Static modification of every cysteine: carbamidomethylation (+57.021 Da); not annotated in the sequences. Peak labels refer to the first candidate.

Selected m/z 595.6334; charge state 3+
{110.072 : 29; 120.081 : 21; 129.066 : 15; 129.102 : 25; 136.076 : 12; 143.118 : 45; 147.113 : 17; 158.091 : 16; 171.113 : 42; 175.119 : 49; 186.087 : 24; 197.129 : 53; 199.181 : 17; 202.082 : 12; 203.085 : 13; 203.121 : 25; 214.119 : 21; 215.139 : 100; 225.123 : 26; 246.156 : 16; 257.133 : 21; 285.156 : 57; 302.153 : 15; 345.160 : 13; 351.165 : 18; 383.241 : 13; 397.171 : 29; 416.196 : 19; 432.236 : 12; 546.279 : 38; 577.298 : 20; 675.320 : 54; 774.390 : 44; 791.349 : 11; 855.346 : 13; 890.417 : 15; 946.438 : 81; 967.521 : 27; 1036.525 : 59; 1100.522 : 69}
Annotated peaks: y1+ +K 147.113, y3+ +HV 383.241, y9+ 1100.522, b2+ +VA 171.113, b3+ +M 302.153, y1-H2O+ 129.102, y9-CH4SO+ 1036.525, a2+ 143.118, imm H 110.072
Suggested sequence: VAMVNAVPMNM[+15.9949]LDHVK, probability 65%; or VAMVNAVPM[+15.9949]NMLDHVK, probability 25%
Neutral mass: 1783.878 Da

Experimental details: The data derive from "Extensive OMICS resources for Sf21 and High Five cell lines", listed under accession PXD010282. Organisms in this study: Spodoptera frugiperda and Trichoplusia ni. Protease for the digest: trypsin. Multiply charged fragments may be listed at their singly charged m/z, since the data were charge-deconvoluted.